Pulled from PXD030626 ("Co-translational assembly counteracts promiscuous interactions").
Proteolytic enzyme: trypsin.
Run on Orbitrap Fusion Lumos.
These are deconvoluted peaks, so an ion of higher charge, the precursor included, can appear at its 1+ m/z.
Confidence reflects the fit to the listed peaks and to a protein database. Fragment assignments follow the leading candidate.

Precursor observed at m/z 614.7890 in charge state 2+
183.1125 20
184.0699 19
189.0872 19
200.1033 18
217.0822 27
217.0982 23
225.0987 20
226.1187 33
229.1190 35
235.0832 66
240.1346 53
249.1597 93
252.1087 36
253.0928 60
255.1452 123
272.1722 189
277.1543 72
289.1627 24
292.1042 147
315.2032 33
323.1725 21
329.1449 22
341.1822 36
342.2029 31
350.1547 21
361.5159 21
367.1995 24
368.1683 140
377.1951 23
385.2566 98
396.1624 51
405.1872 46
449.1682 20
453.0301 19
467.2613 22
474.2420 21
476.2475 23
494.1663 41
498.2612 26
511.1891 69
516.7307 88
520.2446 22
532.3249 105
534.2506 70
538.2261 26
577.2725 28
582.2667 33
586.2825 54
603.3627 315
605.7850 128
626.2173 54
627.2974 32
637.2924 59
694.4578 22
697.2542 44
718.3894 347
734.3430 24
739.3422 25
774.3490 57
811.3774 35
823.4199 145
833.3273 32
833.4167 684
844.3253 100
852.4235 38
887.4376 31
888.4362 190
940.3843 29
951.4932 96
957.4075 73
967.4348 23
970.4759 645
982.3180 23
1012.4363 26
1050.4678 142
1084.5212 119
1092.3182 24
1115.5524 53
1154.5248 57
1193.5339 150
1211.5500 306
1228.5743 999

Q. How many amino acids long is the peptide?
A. Residue count: 11.

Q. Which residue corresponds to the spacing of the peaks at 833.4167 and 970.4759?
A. The peaks are 137.0592 apart, matching histidine (H) with residue mass 137.0589.

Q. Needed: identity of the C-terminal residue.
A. Arginine, i.e. R.

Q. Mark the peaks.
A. 225.0987 [int HD-CO], 252.1087 [int NH], 253.0928 [int HD], 255.1452 [y2-NH3+], 272.1722 [y2+], 368.1683 [a4+], 385.2566 [y3+], 396.1624 [b4+], 449.1682 [int DDAF], 494.1663 [b5-NH3+], 511.1891 [b5+], 532.3249 [y4+], 534.2506 [y9-NH3++], 577.2725 [y10-H2O++], 586.2825 [y10++], 603.3627 [y5+], 605.7850 [prec-H2O++], 626.2173 [b6+], 697.2542 [b7+], 718.3894 [y6+], 833.4167 [y7+], 844.3253 [b8+], 940.3843 [b9-NH3+], 957.4075 [b9+], 970.4759 [y8+], 1084.5212 [y9+], 1154.5248 [y10-NH3+], 1228.5743 [prec+]

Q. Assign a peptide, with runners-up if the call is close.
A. GSNHDDAFLPR - confident

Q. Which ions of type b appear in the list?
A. b4, b5, b6, b7, b8 and b9.

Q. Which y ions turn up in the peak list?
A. y2, y3, y4, y5, y6, y7, y8, y9 and y10.